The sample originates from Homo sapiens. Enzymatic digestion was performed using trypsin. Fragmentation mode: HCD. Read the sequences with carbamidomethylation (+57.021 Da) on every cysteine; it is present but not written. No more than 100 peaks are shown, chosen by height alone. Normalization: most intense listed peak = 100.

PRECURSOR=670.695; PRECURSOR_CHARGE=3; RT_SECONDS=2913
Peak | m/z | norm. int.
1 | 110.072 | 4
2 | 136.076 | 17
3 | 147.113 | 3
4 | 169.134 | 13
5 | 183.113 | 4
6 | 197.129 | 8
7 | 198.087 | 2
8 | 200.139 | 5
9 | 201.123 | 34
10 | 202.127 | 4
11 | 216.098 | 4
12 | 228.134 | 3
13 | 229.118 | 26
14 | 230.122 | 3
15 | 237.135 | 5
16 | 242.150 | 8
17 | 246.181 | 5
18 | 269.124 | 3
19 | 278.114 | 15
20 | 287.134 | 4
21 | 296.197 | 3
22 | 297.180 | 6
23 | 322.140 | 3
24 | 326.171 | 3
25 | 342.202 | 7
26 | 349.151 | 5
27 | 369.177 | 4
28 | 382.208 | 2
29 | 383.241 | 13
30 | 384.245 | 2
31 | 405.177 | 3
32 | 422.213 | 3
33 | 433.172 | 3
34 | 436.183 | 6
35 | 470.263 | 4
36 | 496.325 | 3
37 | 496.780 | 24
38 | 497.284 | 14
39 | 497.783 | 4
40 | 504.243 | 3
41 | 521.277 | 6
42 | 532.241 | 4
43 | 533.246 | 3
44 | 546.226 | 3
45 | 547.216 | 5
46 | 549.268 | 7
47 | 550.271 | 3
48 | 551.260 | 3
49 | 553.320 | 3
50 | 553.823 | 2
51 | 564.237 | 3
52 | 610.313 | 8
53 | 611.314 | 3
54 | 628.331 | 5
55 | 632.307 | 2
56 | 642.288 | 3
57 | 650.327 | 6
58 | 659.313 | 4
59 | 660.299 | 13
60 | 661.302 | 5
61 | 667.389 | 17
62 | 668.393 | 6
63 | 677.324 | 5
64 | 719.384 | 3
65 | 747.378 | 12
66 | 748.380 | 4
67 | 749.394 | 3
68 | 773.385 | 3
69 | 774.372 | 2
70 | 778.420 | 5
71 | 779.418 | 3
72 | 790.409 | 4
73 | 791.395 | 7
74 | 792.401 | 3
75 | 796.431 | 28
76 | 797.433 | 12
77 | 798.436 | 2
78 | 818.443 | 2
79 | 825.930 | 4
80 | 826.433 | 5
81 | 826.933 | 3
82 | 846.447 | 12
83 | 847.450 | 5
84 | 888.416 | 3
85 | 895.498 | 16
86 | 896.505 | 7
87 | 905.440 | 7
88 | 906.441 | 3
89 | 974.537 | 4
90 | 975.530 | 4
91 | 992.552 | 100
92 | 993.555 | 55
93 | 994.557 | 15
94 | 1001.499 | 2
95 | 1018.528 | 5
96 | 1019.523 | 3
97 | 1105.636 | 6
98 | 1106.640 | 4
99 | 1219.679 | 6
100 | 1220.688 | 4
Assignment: N[+0.9840]LIQSAYNLPVEGNIHVK
Match probability: 99%
Modifications: deamidation on N1
Molecular formula: C90H144N24O28
Calculated monoisotopic mass: 2009.0582 Da
Explained intensity: 79%
Cleavages seen: 14 of 17
Source protein: Gastrin-releasing peptide receptor (GRPR, P30550)
Protein positions: 236-253
Species: Homo sapiens
Identified fragments: 110.072 = imm(H), 136.076 = imm(Y), 147.113 = y1, 169.134 = int(PV-28), 197.129 = int(PV), 198.087 = int(QS-18), 200.139 = int(NL-28), 201.123 = a2, 202.127 = a2 M+1, 216.098 = int(QS), 228.134 = int(NL), 229.118 = b2, 230.122 = b2 M+1, 237.135 = int(HV), 242.150 = int(IQ), 246.181 = y2, 269.124 = int(QSA-18), 278.114 = int(YN), 287.134 = int(QSA), 322.140 = int(SAY), 326.171 = int(PVE), 342.202 = b3, 349.151 = int(AYN), 383.241 = y3, 384.245 = y3 M+1, 422.213 = int(GNIH), 436.183 = int(SAYN), 470.263 = b4, 496.325 = y4, 496.780 = y9(2+), 497.284 = y9(2+) M+1, 497.783 = y9(2+) M+2, 553.320 = y10(2+), 553.823 = y10(2+) M+1, 628.331 = b6, 667.389 = y6, 668.393 = y6 M+1, 773.385 = b7-18, 774.372 = b7-17, 778.420 = y7-18, 779.418 = y7-18 M+1, 791.395 = b7, 792.401 = b7 M+1, 796.431 = y7, 797.433 = y7 M+1, 798.436 = y7 M+2, 825.930 = y15-18(2+), 826.433 = y15-17(2+), 826.933 = y15-17(2+) M+1, 888.416 = b8-17, 895.498 = y8, 896.505 = y8 M+1, 905.440 = b8, 906.441 = b8 M+1, 974.537 = y9-18, 975.530 = y9-17, 992.552 = y9, 993.555 = y9 M+1, 994.557 = y9 M+2, 1001.499 = b9-17, 1018.528 = b9, 1019.523 = b9 M+1, 1105.636 = y10, 1106.640 = y10 M+1, 1219.679 = y11, 1220.688 = y11 M+1